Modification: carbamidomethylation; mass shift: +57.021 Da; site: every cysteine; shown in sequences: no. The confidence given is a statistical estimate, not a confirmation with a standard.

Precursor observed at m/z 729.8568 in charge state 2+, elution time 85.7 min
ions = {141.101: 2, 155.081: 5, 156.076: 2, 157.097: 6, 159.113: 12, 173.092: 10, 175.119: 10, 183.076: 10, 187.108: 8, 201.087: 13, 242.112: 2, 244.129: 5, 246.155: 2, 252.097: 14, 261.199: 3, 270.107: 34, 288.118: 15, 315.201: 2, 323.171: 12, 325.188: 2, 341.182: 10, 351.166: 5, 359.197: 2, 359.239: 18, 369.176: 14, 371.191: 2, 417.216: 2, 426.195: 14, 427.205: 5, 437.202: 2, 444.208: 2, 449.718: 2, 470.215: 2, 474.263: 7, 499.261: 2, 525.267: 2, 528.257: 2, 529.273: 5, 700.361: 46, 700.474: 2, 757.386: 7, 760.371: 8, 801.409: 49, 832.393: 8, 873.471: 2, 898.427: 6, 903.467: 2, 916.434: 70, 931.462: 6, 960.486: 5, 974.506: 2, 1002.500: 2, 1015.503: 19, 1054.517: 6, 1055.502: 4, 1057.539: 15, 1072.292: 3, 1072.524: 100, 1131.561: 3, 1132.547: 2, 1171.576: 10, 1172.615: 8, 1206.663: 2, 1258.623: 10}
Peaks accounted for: 175.119 -> y1 | 246.155 -> y2 | 359.239 -> y3 | 474.263 -> y4 | 700.361 -> y6 | 801.409 -> y7 | 916.434 -> y8 | 1015.503 -> y9 | 1072.524 -> y10 | 1258.623 -> y12 | 201.087 -> b2 | 288.118 -> b3 | 444.208 -> b5 | 898.427 -> y8-18 | 449.718 -> y8-18^2+ | 1054.517 -> y10-18 | 1055.502 -> y10-17 | 528.257 -> y10-17^2+ | 183.076 -> b2-18 | 270.107 -> b3-18 | 369.176 -> b4-18 | 426.195 -> b5-18 | 525.267 -> b6-18 | 173.092 -> a2 | 157.097 -> int VG | 159.113 -> int SV-28 | 187.108 -> int SV | 244.129 -> int SVG | 371.191 -> int VGVD
Top hit: EASVGVDTPEDLAR
ID confidence: very high
Not ruled out: none
Chemical formula: C60H99N17O25
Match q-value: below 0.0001
Protein match: 3-deoxy-manno-octulosonate cytidylyltransferase (kdsB, Q6MPP1)
Location: 224-237
Species: Bdellovibrio bacteriovorus
Probable second peptide in the scan: NRIDEFGVAEPSISQQGANR [z=3] - 499.261 -> b4 | 760.371 -> y7 | 832.393 -> b7 | 931.462 -> b8 | 960.486 -> y9 | 1002.500 -> b9 | 1057.539 -> y10

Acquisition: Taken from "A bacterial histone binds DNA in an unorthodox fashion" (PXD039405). Protease used: trypsin. The peptide ions were fragmented by HCD.